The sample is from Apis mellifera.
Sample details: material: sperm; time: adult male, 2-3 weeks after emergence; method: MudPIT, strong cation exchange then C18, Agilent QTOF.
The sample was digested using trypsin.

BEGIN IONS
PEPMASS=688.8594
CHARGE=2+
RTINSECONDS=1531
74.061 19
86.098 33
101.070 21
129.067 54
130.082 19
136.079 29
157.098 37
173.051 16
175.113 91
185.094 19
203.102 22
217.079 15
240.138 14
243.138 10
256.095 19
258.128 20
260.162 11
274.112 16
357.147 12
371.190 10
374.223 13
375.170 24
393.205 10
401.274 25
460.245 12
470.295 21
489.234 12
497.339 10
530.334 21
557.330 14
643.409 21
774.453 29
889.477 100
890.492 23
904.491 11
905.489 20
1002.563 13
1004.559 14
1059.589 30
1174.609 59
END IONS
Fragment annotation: 74.06: a1, 86.10: imm(L/I), 173.05: int DG, 185.09: b2-H2O, 203.10: b2, 217.08: int TD, 530.33: y4, 643.41: y5, 774.45: y6, 889.48: y7, 890.49: y7 iso1, 1002.56: y8, 1059.59: y9, 1174.61: y10
Candidate: TTDGIDMIELLR, very strong
PTMs: none
Precursor error: +1.8 ppm
Matched intensity: 43%
From protein: Fructose-bisphosphate aldolase (LOC725455, A0A7M7MTN4)
Position in protein: 105-116
Observed mass: 1375.704 Da